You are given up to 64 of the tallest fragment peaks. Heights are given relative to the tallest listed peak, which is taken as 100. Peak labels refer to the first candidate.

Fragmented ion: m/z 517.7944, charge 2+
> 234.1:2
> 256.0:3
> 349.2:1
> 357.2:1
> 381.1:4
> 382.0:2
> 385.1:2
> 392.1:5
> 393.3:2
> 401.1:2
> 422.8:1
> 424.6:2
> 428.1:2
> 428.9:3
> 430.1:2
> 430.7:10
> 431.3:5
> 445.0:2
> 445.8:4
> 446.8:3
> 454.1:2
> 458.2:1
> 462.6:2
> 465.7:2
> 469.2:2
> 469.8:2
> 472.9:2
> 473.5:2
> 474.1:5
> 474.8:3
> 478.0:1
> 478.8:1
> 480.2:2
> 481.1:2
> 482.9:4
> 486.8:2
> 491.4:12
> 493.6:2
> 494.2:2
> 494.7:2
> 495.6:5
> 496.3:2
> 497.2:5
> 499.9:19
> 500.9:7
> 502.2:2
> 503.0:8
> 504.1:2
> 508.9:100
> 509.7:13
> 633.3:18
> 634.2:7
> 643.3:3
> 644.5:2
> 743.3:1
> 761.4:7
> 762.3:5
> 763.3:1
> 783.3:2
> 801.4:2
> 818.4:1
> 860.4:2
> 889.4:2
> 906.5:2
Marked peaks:
* 392.1 = y(4)
* 633.3 = y(6) +LQ
* 761.4 = y(7) +K
* 430.7 = y(8)^2 +V
* 643.3 = b(6)
* 502.2 = y(5)-H2O
* 256.0 = b(3)-H2O
* 385.1 = b(4)-NH3
* 497.2 = b(5)-H2O
* 783.3 = b(8)-H2O
* 508.9 = prec-H2O^2
* 393.3 = y(4)+i
* 634.2 = y(6)+i
Possible identities:
1. SSVKLQGTSK - 99%
Modified residues: none; Formula: C43H79N13O16; Calculated monoisotopic mass: 1033.5768 Da; Mass error: -2.4 ppm; Share of listed intensity explained: 50%; Cleavages seen: 4 of 9; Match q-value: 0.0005; Protein's organism: Homo sapiens; Neutral mass: 1033.574 Da; Residues whose order the peaks leave open: L5-Q6, G7-K10

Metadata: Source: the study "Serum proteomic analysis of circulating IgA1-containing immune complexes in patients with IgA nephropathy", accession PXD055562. Source organism: Homo sapiens. Experimental condition: material: blood serum; extract: IgA1 immune complex fraction. Digest: trypsin. The mass spectrometer was LTQ Orbitrap Velos. Expect fragment mass errors of up to 0.5 m/z.